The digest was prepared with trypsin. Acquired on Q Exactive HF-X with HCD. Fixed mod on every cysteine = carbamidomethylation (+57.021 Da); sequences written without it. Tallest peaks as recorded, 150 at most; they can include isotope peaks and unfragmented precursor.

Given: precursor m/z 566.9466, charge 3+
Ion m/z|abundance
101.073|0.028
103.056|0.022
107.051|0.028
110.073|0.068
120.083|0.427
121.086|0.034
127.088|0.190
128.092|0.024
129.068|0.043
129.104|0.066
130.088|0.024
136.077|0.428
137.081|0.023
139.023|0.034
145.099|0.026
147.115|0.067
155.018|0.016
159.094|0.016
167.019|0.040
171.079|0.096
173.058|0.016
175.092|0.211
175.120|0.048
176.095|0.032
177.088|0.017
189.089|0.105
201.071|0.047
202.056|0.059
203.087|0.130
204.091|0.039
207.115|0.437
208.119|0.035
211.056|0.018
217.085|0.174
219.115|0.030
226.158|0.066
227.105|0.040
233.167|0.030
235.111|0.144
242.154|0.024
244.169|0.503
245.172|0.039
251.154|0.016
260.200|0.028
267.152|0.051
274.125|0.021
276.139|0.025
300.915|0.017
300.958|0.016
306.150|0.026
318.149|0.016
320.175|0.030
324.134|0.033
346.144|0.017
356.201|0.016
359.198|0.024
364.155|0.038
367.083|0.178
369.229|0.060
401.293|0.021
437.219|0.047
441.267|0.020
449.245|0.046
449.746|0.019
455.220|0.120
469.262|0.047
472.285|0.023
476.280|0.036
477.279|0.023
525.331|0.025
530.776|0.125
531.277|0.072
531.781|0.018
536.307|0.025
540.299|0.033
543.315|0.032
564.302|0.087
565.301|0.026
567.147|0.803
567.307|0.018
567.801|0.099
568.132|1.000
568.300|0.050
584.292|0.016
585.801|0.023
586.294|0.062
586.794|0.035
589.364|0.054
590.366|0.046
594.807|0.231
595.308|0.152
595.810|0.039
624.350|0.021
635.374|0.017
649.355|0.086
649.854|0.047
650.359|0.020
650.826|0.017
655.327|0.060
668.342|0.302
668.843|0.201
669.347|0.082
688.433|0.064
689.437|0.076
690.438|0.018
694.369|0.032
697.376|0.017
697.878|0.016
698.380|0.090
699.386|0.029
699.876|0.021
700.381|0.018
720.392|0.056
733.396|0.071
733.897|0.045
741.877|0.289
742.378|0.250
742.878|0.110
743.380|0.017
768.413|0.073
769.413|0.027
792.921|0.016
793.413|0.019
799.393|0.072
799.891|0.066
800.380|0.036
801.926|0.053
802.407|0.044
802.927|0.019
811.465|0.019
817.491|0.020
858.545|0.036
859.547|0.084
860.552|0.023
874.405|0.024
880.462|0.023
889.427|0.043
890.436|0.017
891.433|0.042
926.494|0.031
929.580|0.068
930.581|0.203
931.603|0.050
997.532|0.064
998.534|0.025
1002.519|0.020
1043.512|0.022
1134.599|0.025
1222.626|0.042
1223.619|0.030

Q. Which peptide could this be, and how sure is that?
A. TDFFQYWGERPPR (prob. 99%)

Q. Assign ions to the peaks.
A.
imm Q: 101.073
imm F: 120.083
imm F iso1: 121.086
imm Y: 136.077
imm Y iso1: 137.081
imm W: 159.094
y1+: 175.120
a2+: 189.089
b2+: 217.085
b3-H2O+: 346.144
y6++: 356.201
b3+: 364.155
y3+: 369.229
y7++: 449.245
y7++ iso1: 449.746
y4+: 525.331
y8++: 530.776
y8++ iso1: 531.277
y8++ iso2: 531.781
y9-H2O++: 585.801
y9-NH3++: 586.294
y9-NH3++ iso1: 586.794
y9++: 594.807
y9++ iso1: 595.308
y9++ iso2: 595.810
y10++: 668.342
y10++ iso1: 668.843
y10++ iso2: 669.347
y6-NH3+: 694.369
y11++: 741.877
y11++ iso1: 742.378
y11++ iso2: 742.878
y11++ iso3: 743.380
y12++: 799.393
y12++ iso1: 799.891
y7-NH3+: 880.462
y8-NH3+: 1043.512
Probable co-eluting peptide: AMAGLVISEIK/2 at m/z 566.33, with y1+ 147.115, b2+ 203.087, y2+ 260.200, b3+ 274.125, y4+ 476.280, y5+ 589.364, y6+ 688.433, y8+ 858.545, y9+ 929.580